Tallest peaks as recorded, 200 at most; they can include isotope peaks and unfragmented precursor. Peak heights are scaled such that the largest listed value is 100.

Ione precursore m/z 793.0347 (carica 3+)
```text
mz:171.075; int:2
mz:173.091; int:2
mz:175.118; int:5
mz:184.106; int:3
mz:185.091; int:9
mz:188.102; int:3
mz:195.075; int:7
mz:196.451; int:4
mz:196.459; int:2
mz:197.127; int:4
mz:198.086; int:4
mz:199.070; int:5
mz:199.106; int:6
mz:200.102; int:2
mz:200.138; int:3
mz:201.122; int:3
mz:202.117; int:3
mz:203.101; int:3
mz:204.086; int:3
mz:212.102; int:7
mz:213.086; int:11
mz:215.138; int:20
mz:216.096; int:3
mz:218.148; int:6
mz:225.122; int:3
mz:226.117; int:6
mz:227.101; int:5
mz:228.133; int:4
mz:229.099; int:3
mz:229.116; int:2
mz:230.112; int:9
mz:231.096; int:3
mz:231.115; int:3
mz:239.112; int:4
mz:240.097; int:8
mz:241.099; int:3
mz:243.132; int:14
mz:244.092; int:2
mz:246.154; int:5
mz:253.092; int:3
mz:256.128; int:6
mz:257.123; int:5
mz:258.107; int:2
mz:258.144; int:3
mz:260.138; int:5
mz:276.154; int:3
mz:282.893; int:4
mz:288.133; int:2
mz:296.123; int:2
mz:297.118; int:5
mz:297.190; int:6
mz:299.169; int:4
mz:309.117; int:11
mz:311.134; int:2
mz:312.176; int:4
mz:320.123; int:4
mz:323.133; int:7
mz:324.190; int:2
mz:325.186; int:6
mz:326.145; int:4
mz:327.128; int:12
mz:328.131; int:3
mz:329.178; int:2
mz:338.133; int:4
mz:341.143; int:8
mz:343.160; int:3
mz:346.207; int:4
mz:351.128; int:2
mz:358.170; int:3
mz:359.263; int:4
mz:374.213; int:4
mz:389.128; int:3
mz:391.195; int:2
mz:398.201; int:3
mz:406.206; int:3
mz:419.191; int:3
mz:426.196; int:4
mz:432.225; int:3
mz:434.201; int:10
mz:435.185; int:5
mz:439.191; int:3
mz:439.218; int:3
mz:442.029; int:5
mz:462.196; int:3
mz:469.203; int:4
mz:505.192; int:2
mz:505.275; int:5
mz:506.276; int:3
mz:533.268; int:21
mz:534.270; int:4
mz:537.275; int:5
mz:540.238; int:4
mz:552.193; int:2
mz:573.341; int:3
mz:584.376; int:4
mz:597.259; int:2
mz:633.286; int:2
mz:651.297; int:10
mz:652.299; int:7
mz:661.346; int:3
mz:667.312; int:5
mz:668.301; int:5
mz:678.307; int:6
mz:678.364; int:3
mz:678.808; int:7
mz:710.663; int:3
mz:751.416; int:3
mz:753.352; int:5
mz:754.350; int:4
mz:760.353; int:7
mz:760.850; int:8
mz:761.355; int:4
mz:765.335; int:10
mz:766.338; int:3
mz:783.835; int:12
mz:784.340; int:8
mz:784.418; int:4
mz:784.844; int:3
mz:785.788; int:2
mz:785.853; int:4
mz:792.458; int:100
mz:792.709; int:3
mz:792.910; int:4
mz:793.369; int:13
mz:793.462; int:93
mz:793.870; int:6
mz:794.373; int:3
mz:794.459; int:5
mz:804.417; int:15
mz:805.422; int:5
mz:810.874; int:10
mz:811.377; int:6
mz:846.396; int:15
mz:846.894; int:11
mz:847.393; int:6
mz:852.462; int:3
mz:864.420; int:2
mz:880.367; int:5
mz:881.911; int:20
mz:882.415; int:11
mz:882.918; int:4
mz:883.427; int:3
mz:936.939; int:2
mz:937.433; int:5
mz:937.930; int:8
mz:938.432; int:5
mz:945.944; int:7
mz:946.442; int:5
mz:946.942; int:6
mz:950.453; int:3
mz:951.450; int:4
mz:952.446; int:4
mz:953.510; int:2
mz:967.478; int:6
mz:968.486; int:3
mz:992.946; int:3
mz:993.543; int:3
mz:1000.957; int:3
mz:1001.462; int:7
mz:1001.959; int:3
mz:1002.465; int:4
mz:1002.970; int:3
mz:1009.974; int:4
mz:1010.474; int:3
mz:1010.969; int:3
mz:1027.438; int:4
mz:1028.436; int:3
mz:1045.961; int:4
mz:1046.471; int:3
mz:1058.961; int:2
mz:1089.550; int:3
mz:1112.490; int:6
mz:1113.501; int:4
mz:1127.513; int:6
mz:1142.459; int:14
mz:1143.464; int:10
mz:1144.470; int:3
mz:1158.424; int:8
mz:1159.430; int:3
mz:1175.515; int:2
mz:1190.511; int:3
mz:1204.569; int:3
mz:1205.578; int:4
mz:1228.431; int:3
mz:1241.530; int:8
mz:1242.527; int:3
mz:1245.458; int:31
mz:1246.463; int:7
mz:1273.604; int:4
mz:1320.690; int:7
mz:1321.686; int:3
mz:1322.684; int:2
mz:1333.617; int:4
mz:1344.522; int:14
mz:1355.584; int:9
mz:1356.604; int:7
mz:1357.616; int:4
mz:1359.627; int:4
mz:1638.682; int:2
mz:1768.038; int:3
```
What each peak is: y2+ at 218.15, y3+ at 346.21, y9+ at 1089.55, y10+ at 1204.57, y11+ at 1333.62, y11++ at 667.31, y12++ at 760.35, y13++ at 810.87, y14++ at 846.40, y15++ at 881.91, y16++ at 945.94, y17++ at 1009.97, b2+ at 231.10, y2-H2O+ at 200.14, y2-NH3+ at 201.12, y3-NH3+ at 329.18, y16-H2O++ at 936.94, y16-NH3++ at 937.43, y17-H2O++ at 1000.96, y17-NH3++ at 1001.46, b2-H2O+ at 213.09, b3-H2O+ at 341.14, b4-H2O+ at 469.20, b5-H2O+ at 597.26, b6-H2O+ at 668.30, b9-NH3+ at 1027.44, a2+ at 203.10, y12++ 13C at 760.85, y12++ 13C2 at 761.36, y13++ 13C at 811.38, y14++ 13C at 846.89, y14++ 13C2 at 847.39, y15++ 13C at 882.42, y15++ 13C2 at 882.92, y15++ 13C3 at 883.43, y16-NH3++ 13C at 937.93, y16-NH3++ 13C2 at 938.43, y16++ 13C at 946.44, y16++ 13C2 at 946.94, y17-NH3++ 13C at 1001.96, y17-NH3++ 13C2 at 1002.47, y17-NH3++ 13C3 at 1002.97, y17++ 13C at 1010.47, y17++ 13C2 at 1010.97, b9-NH3+ 13C at 1028.44, y10+ 13C at 1205.58
Candidate: ETQQQAATWEDTEREEVQAK
Estimated confidence: 90%
Not ruled out: -
Elemental formula: C98H153N29O40
Calculated monoisotopic mass: 2376.0830 Da
Mass error: -0.3 ppm
Intensity explained: 21%
Backbone bonds with an ion: 12 of 19
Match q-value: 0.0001
Protein match: Germinal-center associated nuclear protein (mcm3ap, A0A671U9G6)
Residues: 483-502
Neutral mass: 2376.082 Da

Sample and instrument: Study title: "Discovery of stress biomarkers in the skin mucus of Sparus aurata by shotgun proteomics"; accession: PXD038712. The analysed material came from Sparus aurata. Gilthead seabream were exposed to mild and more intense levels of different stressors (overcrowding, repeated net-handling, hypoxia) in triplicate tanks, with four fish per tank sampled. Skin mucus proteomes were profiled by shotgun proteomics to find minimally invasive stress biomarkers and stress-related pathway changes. Recorded for this sample: material: skin mucus; treatment: hypoxia. Protein cleavage by trypsin. Measurements were performed with Q Exactive as the instrument.